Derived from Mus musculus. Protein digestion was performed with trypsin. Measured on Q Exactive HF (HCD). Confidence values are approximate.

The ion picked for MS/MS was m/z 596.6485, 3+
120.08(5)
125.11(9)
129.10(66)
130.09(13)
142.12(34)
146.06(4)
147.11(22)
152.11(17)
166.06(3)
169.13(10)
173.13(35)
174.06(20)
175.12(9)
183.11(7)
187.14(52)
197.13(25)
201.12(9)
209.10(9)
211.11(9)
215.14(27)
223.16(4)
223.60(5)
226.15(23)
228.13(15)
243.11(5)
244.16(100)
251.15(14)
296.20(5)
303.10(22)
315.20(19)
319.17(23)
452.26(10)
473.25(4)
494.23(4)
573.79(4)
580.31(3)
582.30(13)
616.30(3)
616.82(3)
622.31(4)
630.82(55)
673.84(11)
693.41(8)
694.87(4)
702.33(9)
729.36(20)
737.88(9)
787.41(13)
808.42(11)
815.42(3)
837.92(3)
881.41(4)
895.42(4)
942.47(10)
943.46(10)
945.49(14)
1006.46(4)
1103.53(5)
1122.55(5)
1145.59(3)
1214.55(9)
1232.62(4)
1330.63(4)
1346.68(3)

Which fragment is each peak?
y1 = 147.11; y2 = 244.16; y3 = 315.20; y4 = 452.26; y5 = 580.31; y6 = 693.41; y7 = 808.42; y8 = 945.49; y8^2 = 473.25; y10 = 1145.59; y11 = 1232.62; y11^2 = 616.82; y12 = 1346.68; y12^2 = 673.84; y13^2 = 737.88; y14^2 = 787.41; y15^2 = 837.92; b2 = 215.14; y1-H2O = 129.10; y1-NH3 = 130.09; y2-H2O = 226.15; y13-NH3^2 = 729.36; b2-H2O = 197.13; b3-H2O = 296.20; a2 = 187.14; int. TV-CO = 173.13; int. TV-H2O = 183.11; int. TV = 201.12; int. HA = 209.10; int. LH-CO = 223.16; int. VQ = 228.13; int. QN = 243.11; int. LH = 251.15; int. HDIQ = 494.23

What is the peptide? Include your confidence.
LTVQNSSLHDIQHAPK
Assignment confidence: firm

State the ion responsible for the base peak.
The ion y2 accounts for m/z 244.16: the last 2 residues (PK), charge 1+.

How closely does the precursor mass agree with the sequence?
The expected m/z is 596.6515, making the error -5.0 ppm.

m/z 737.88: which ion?
The identity of the m/z 737.88 peak is y13^2: the last 13 residues (QNSSLHDIQHAPK), charge 2+.

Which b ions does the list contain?
b2.